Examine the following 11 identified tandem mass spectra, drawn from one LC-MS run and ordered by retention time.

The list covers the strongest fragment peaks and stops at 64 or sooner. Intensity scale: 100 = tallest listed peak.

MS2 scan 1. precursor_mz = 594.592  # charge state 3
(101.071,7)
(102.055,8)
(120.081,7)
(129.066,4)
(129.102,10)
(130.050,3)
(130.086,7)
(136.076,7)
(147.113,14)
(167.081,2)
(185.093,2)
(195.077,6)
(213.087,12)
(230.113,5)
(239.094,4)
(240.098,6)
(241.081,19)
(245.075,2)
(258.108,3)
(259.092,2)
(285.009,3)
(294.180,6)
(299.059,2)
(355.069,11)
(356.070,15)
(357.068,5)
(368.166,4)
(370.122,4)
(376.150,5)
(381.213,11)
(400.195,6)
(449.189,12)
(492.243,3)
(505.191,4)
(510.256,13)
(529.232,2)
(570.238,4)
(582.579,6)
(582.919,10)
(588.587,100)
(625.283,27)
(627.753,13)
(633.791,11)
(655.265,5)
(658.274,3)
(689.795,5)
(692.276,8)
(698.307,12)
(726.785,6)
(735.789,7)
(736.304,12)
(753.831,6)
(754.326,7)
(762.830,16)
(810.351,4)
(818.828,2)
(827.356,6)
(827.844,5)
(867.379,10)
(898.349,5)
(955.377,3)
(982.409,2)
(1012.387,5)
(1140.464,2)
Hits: {"QEEERQDGGQN[Deamidated]ESFK": "99%"}
Backbone bonds with an ion: 12 of 14
Source protein: Probable ATP-dependent RNA helicase DDX46 (DDX46, Q7L014)
Protein's organism: Homo sapiens
Neutral mass: 1780.754 Da
Peak annotations: a1 (101.071), immonium E (102.055), immonium F (120.081), y1-18 (129.102), y1-17 (130.086), y1 (147.113), a2 (230.113), b2-18 (240.098), b2-17 (241.081), int(N[Deamidated]E) (245.075), b2 (258.108), int(EE) (259.092), y2 (294.180), y6-18^2+ (368.166), b3-17 (370.122), y3 (381.213), int(RQD) (400.195), b7-18^2+ (449.189), y4-18 (492.243), y4 (510.256), int(ERQD) (529.232), b10-18^2+ (570.238), parent-18^3+ (588.587), y5 (625.283), b11-18^2+ (627.753), y11^2+ (633.791), b5-17 (655.265), y12-17^2+ (689.795), b12-18^2+ (692.276), y12^2+ (698.307), b13-18^2+ (735.789), y6-17 (736.304), y13-18^2+ (753.831), y13-17^2+ (754.326), y13^2+ (762.830), y7 (810.351), y14-17^2+ (818.828), y14^2+ (827.356), y8 (867.379), b7-17 (898.349), b8-17 (955.377), y9 (982.409), b9-17 (1012.387), b10-17 (1140.464)

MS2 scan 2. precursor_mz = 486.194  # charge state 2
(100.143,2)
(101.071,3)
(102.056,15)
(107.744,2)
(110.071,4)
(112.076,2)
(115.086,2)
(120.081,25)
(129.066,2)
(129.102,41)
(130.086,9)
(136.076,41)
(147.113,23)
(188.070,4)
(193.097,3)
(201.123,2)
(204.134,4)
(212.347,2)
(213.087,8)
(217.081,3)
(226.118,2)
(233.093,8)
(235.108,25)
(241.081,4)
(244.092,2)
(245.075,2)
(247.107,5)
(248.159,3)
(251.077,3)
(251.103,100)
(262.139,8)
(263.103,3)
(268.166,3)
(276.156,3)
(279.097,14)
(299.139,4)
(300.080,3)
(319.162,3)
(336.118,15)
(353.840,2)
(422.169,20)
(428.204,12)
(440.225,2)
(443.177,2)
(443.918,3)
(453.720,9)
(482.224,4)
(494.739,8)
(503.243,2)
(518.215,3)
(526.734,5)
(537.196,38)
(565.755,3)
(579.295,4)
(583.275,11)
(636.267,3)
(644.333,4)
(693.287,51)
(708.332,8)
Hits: {"DYGVN[Deamidated]C[Carbamidomethyl]DK": "99%"}
Backbone bonds with an ion: 6 of 7
Source protein: Transcription elongation factor A protein 3 (TCEA3, O75764)
Protein's organism: Homo sapiens
Neutral mass: 970.373 Da
Peak annotations: y1-18 (129.102), y1-17 (130.086), immonium Y (136.076), y1 (147.113), a2 (251.103), y2 (262.139), b2 (279.097), b3 (336.118), y3 (422.169), y4 (537.196), y5 (636.267), y6 (693.287)

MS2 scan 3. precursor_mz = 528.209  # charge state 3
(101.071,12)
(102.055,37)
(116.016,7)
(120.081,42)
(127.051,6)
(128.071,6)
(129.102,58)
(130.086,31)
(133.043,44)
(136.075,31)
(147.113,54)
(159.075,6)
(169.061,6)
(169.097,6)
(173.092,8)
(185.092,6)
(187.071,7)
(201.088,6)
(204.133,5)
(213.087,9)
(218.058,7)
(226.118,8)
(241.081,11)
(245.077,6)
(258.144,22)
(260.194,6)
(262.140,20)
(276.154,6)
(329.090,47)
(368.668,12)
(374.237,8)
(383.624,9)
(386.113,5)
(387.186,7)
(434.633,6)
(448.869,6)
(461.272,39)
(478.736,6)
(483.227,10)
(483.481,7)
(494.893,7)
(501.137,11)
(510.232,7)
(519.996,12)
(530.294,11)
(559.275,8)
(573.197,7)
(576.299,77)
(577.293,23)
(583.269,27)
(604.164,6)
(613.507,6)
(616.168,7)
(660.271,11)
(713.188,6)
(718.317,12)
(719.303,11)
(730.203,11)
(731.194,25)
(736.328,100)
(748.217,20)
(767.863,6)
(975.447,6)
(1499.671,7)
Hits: {"EGC[Carbamidomethyl]GDDNVC[Carbamidomethyl]N[Deamidated]SNLK": "98%"}
Backbone bonds with an ion: 8 of 13
Source protein: Integrin alpha-6 (ITGA6, P23229)
Protein's organism: Homo sapiens
Neutral mass: 1581.605 Da
Peak annotations: a1 (102.055), y1-18 (129.102), y1-17 (130.086), immonium C(cam) (133.043), y1 (147.113), a2 (159.075), b2-18 (169.061), b2 (187.071), int(GC[Carbamidomethyl]) (218.058), y2 (260.194), b3-18 (329.090), y6^2+ (368.668), y3 (374.237), b4-18 (386.113), y4 (461.272), b5-18 (501.137), y5-17 (559.275), y5 (576.299), b6-18 (616.168), y6-18 (718.317), y6-17 (719.303), b7-18 (730.203), b7-17 (731.194), y6 (736.328), b7 (748.217)

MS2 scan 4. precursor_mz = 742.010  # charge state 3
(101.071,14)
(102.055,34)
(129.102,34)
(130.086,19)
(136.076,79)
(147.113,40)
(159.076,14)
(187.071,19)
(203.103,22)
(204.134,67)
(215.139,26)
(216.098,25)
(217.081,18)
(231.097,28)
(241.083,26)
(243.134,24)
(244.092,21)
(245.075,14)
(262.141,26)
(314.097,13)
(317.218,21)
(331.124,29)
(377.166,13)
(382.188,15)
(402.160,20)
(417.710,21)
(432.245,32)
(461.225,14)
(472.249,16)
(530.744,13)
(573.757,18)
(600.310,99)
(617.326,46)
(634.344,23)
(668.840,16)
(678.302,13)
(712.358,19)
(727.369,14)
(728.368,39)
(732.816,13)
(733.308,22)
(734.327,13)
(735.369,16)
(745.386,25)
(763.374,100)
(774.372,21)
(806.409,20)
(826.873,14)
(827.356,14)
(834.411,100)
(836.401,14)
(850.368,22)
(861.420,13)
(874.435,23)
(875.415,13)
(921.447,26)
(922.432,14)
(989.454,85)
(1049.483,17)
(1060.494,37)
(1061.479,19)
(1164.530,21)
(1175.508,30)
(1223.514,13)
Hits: {"RDSLGAYASQDAN[Deamidated]EQGQDLGK": "98%"}
Backbone bonds with an ion: 15 of 20
Source protein: 182 kDa tankyrase-1-binding protein (TNKS1BP1, Q9C0C2)
Protein's organism: Homo sapiens
Neutral mass: 2223.008 Da
Peak annotations: immonium Q (101.071), immonium E (102.055), y1-18 (129.102), y1-17 (130.086), immonium Y (136.076), y1 (147.113), int(AS) (159.076), int(DA) (187.071), y2 (204.134), int(SQ) (216.098), int(N[Deamidated]E-28) (217.081), int(QD) (244.092), int(N[Deamidated]E) (245.075), y3 (317.218), int(SQD) (331.124), b7^2+ (382.188), int(ASQD) (402.160), b8^2+ (417.710), y4 (432.245), b9^2+ (461.225), b4 (472.249), y10^2+ (530.744), b11-18^2+ (573.757), b6 (600.310), y6 (617.326), y7-18 (727.369), y7 (745.386), b7 (763.374), b8 (834.411), y8 (874.435), b9 (921.447), y9 (989.454), y10 (1060.494), b11 (1164.530), y11 (1175.508)

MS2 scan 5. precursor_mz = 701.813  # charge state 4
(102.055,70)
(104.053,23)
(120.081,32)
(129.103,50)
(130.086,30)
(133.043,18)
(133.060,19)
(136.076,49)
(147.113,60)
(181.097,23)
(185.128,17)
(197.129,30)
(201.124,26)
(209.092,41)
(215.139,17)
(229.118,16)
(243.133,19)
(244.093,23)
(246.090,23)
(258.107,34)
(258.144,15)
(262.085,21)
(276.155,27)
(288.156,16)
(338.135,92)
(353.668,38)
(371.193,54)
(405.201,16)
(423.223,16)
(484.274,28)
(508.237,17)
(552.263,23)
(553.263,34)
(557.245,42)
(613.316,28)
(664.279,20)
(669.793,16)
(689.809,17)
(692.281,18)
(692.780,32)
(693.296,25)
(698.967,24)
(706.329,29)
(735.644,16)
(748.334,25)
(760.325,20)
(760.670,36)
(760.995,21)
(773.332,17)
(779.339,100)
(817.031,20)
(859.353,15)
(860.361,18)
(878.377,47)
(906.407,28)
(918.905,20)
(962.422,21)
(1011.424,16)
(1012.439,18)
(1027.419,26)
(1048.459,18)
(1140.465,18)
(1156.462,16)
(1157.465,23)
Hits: {"EPELGGQEEGERDGLC[Carbamidomethyl]GLGN[Deamidated]GC[Carbamidomethyl]ADRK": "90%"}
Backbone bonds with an ion: 7 of 25
Source protein: RNA polymerase II subunit A C-terminal domain phosphatase (CTDP1, Q9Y5B0)
Protein's organism: Homo sapiens
Neutral mass: 2803.223 Da
Peak annotations: a1 (102.055), y1-18 (129.103), y1-17 (130.086), immonium C(cam) (133.043), y1 (147.113), b2-18 (209.092), b3-18 (338.135), y6^2+ (353.668), b5-18 (508.237), y13^2+ (689.809), y6 (706.329), y21^3+ (760.325), y22^3+ (779.339), y23^3+ (817.031), y8-18 (860.361), y8 (878.377)

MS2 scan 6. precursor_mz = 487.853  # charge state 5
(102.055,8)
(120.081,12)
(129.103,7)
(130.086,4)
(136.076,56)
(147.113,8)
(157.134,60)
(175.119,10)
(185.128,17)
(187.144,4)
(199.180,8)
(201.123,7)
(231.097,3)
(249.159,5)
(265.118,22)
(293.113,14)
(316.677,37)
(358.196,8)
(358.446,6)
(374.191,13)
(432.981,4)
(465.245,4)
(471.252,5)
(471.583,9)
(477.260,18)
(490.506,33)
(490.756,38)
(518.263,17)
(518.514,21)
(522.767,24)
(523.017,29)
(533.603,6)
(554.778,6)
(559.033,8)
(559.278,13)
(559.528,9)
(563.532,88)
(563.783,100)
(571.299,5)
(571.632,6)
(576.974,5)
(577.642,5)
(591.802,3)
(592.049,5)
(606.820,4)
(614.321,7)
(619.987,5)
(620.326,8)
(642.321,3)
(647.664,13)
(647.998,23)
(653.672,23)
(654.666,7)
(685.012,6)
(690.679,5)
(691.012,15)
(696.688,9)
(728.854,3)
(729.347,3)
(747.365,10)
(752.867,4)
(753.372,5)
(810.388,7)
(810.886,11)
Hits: {"ALYETELADARRALDDTARER": "90%"}
Backbone bonds with an ion: 9 of 20
Source protein: Lamin-B1 (LMNB1, P20700)
Protein's organism: Homo sapiens
Neutral mass: 2434.229 Da
Peak annotations: immonium E (102.055), immonium Y (136.076), a2 (157.134), y1 (175.119), b2 (185.128), y5^2+ (316.677), y6^2+ (374.191), y12^3+ (477.260), y15^3+ (576.974), y16^3+ (619.987), y16^3+ iso1 (620.326), y17^3+ (653.672), y18^3+ (696.688)

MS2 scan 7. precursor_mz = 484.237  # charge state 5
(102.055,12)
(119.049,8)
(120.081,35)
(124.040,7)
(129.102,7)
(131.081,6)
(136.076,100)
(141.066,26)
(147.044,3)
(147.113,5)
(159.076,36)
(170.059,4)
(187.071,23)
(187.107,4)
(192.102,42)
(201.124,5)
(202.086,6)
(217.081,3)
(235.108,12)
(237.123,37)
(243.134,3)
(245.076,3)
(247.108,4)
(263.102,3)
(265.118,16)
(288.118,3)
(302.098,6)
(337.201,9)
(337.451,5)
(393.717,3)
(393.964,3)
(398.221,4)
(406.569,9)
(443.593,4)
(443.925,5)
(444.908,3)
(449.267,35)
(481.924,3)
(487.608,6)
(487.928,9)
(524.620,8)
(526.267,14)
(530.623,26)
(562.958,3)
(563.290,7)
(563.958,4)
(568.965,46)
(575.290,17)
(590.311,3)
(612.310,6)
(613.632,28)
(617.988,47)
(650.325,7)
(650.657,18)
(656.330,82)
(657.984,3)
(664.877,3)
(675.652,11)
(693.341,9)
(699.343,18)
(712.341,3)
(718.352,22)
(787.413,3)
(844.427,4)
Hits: {"YTGEDFDEDLRTVLRRSGC[Carbamidomethyl]K": "90%"}
Backbone bonds with an ion: 9 of 19
Source protein: Cytoplasmic dynein 1 heavy chain 1 (DYNC1H1, Q14204)
Protein's organism: Homo sapiens
Neutral mass: 2416.149 Da
Peak annotations: immonium E (102.055), immonium F (120.081), y1-18 (129.102), int(TG-28) (131.081), immonium Y (136.076), int(TG-18) (141.066), y1 (147.113), int(TG) (159.076), int(GE) (187.071), int(TV) (201.124), int(ED-28) (217.081), int(DF-28) (235.108), a2 (237.123), int(ED) (245.076), b2-18 (247.108), int(DF) (263.102), b2 (265.118), int(TGE) (288.118), int(GED) (302.098), y11^3+ (449.267), y12^3+ (487.608), y13^3+ (530.623), y14^3+ (568.965), y15^3+ (617.988), b16^3+ (656.330), y11-17^2+ (664.877), y17^3+ (699.343), y18^3+ (718.352), y14-17^2+ (844.427)

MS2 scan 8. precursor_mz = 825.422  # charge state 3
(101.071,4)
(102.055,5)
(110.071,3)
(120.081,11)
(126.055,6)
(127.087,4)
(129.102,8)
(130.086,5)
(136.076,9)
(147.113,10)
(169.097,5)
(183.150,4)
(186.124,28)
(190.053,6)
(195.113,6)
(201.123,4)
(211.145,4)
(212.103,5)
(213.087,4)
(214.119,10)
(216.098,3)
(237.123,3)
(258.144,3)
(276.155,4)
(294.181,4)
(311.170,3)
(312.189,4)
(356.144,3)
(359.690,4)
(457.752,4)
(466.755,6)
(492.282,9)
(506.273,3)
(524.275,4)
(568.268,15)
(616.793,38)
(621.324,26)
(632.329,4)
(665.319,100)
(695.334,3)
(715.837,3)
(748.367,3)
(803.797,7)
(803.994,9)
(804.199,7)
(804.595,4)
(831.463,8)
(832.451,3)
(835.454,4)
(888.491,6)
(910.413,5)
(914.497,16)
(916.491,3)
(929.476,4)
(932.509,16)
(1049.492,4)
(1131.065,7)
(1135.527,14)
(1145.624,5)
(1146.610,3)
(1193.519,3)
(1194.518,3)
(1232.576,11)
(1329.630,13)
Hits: {"NVPPPSIEPLTPPPQYDEVQEK": "90%"}
Backbone bonds with an ion: 10 of 21
Source protein: Transmembrane protein 51 (TMEM51, Q9NW97)
Protein's organism: Homo sapiens
Neutral mass: 2473.244 Da
Peak annotations: immonium Q (101.071), immonium E (102.055), y1-18 (129.102), y1-17 (130.086), immonium Y (136.076), y1 (147.113), int(PL-28) (183.150), a2 (186.124), int(PP) (195.113), int(SI) (201.123), int(PL) (211.145), b2 (214.119), y2-18 (258.144), y2 (276.155), int(VPP) (294.181), b3 (311.170), int(PLT) (312.189), int(PPPSI) (492.282), int(PPSIE) (524.275), y9^2+ (568.268), y10^2+ (616.793), int(PPPSIE) (621.324), y5 (632.329), y11^2+ (665.319), y12^2+ (715.837), y7 (910.413), y20^2+ (1131.065), y9 (1135.527), b11 (1145.624), y10 (1232.576), y11 (1329.630)

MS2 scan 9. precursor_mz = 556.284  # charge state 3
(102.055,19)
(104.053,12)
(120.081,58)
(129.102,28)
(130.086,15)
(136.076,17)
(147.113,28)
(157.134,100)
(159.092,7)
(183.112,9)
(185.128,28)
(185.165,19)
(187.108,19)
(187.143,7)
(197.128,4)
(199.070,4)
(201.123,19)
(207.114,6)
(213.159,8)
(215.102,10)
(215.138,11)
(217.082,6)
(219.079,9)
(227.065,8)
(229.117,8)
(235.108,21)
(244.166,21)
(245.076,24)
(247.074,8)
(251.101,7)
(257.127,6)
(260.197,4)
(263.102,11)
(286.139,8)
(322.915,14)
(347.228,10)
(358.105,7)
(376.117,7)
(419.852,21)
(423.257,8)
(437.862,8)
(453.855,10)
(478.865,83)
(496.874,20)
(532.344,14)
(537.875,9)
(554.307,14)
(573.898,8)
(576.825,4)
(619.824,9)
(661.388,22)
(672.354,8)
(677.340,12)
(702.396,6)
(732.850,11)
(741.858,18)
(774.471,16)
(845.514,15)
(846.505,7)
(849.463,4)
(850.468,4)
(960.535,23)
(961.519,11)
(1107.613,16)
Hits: {"ALEDMFDALEGKSIK": "99%"}
Backbone bonds with an ion: 12 of 14
Source protein: Carnitine O-palmitoyltransferase 2, mitochondrial (CPT2, P23786)
Protein's organism: Homo sapiens
Neutral mass: 1665.830 Da
Peak annotations: immonium E (102.055), immonium M (104.053), immonium F (120.081), y1-18 (129.102), y1-17 (130.086), y1 (147.113), a2 (157.134), int(SI-18) (183.112), b2 (185.128), int(SI) (201.123), int(ED-28) (217.082), int(DM-28) (219.079), int(ED-18) (227.065), int(FD-28) (235.108), int(ED) (245.076), int(DM) (247.074), y2 (260.197), int(FD) (263.102), y3 (347.228), int(EDM-18) (358.105), int(EDM) (376.117), y8^2+ (423.257), y5 (532.344), y10^2+ (554.307), y11^2+ (619.824), y6 (661.388), y12^2+ (677.340), y13-18^2+ (732.850), y13^2+ (741.858), y7 (774.471), y8 (845.514), y9 (960.535), y10 (1107.613)

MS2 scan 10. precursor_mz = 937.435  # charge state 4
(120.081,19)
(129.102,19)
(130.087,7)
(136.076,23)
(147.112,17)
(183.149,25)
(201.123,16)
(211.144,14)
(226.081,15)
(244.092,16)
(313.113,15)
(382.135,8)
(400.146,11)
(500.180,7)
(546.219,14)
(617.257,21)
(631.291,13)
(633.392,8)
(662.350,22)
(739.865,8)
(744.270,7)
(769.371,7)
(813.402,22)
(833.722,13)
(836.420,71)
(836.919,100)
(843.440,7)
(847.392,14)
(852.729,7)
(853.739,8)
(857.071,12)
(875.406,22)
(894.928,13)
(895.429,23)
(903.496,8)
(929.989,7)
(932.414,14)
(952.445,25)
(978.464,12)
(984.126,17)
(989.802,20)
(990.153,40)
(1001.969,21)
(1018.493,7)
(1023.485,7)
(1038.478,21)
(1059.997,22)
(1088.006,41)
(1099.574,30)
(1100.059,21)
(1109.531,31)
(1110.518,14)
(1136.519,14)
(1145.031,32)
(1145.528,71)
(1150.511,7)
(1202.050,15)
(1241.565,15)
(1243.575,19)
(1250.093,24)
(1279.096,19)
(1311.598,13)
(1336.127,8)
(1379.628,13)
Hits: {"ENSSSSSTPLSNGPLNGDVDYFGQQFDQISNRTGK": "90%"}
Backbone bonds with an ion: 16 of 34
Source protein: Disabled homolog 2 (DAB2, P98082)
Protein's organism: Homo sapiens
Neutral mass: 3745.711 Da
Peak annotations: immonium F (120.081), y1-18 (129.102), y1-17 (130.087), immonium Y (136.076), y1 (147.112), b2-18 (226.081), b2 (244.092), b3-18 (313.113), b4-18 (400.146), y6 (662.350), y13^2+ (739.865), y14^2+ (813.402), y22^3+ (833.722), y23^3+ (852.729), y15^2+ (894.928), y15^2+ iso1 (895.429), y8 (903.496), y16^2+ (952.445), y27^3+ (989.802), y17^2+ (1001.969), y28^3+ (1023.485), y19^2+ (1088.006), y31^3+ (1110.518), y20-17^2+ (1136.519), y20^2+ (1145.031), y20^2+ iso1 (1145.528), y22-17^2+ (1241.565), y22^2+ (1250.093)

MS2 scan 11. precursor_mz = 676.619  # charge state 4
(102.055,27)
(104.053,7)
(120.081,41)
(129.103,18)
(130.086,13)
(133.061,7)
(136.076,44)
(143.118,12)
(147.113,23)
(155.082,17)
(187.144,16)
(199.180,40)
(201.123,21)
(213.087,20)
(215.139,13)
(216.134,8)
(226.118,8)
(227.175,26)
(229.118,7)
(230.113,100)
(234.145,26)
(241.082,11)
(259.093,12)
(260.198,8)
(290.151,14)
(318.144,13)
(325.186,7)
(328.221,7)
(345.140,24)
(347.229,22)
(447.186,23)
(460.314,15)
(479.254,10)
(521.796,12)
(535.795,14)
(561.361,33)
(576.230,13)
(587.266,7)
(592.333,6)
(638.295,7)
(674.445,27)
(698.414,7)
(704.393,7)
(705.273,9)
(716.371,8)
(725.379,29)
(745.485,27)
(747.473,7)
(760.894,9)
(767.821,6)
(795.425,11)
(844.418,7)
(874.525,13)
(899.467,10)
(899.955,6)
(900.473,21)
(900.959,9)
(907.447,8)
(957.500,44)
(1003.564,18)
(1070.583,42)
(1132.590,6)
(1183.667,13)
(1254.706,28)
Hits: {"IISREVSDGIIAPGYEEEALTILSK": "99%"}
Backbone bonds with an ion: 16 of 24
Source protein: Bifunctional purine biosynthesis protein ATIC (ATIC, P31939)
Protein's organism: Homo sapiens
Neutral mass: 2702.447 Da
Peak annotations: immonium E (102.055), y1-18 (129.103), y1-17 (130.086), immonium Y (136.076), y1 (147.113), int(PG) (155.082), int(LT-28) (187.144), a2 (199.180), int(IS) (201.123), int(LT) (215.139), y2-18 (216.134), int(APG) (226.118), b2 (227.175), int(EV) (229.118), y2 (234.145), int(EE-18) (241.082), int(EE) (259.093), int(PGY) (318.144), int(LTI) (328.221), y3 (347.229), int(PGYE) (447.186), y4 (460.314), b9^2+ (479.254), b10^2+ (535.795), y5 (561.361), int(PGYEE) (576.230), b11^2+ (592.333), y6 (674.445), b6 (698.414), int(PGYEEE) (705.273), y13-18^2+ (716.371), y13^2+ (725.379), y7 (745.485), y14^2+ (760.894), y8 (874.525), b8 (900.473), b9 (957.500), y9 (1003.564), b10 (1070.583), b11 (1183.667), b12 (1254.706)

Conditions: Organism(s): Homo sapiens. Conditions of this sample: material: colorectal tissue, microdissected cells (FFPE); clinical group: adenoma. Digest: trypsin. Fragmentation used: HCD.